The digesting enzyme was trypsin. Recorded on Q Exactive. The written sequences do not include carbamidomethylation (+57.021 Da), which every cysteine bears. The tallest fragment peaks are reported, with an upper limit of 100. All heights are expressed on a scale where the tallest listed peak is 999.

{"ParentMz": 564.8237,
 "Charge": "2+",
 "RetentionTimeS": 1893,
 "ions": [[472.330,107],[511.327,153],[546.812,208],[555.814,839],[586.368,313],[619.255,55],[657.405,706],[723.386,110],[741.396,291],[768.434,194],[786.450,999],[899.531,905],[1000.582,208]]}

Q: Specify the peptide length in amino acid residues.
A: Residues: 10.

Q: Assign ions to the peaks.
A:
mz,ion
472.330,y4
586.368,y5
657.405,y6
786.450,y7
899.531,y8
1000.582,y9
768.434,y7-H2O
555.814,p-H2O++

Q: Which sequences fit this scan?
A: QTIEANLALR
Confidence in the match: 99%

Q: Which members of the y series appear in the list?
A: y4, y5, y6, y7, y8 and y9.

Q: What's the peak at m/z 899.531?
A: The identity of the m/z 899.531 peak is y8: the last 8 residues (IEANLALR), charge 1+.

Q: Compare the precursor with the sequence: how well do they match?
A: The calculated value is m/z 564.8222, and the resulting error is +2.6 ppm.